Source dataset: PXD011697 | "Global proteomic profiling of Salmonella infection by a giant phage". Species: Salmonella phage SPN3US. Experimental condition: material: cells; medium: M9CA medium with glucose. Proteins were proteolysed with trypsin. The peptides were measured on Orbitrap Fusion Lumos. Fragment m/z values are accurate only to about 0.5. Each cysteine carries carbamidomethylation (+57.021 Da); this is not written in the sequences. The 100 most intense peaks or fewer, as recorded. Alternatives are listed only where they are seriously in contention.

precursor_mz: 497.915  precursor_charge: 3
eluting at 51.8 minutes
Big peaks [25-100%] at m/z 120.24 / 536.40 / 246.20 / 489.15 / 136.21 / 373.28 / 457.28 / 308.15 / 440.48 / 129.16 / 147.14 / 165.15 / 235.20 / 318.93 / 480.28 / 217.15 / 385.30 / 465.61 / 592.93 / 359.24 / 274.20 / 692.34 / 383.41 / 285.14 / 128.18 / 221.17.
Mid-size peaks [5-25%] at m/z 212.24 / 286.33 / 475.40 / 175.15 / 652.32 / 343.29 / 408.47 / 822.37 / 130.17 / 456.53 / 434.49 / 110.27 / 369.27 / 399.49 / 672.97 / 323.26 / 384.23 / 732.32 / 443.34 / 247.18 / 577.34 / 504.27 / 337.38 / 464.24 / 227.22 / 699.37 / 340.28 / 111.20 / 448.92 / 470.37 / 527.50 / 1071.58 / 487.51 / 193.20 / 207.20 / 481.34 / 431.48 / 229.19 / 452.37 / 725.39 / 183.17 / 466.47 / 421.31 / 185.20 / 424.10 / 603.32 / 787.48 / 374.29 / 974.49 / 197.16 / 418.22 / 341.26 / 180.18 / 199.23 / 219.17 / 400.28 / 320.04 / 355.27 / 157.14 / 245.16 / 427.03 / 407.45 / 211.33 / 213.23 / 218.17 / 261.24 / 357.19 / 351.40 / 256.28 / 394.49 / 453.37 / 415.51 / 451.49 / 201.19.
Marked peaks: 120.24 Imm-F | 536.40 y9++ | 373.28 y3 | 308.15 b2 | 129.16 y1-H2O | 147.14 y1 | 592.93 y10++ | 672.97 y11++ | 732.32 y6 | 504.27 y4 | 1071.58 y9 | 421.31 b3 | 603.32 y5 | 374.29 y3 M+1 | 974.49 y8 | 355.27 y3-H2O
Shortlist:
1) FCIPNKEVMPEK 0.99
Calculated monoisotopic mass: 1490.7262 Da | Explained intensity: 23% | Backbone bonds with an ion: 9 of 11 | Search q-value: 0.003 | Order not shown by the fragments: N5-K6, P10-E11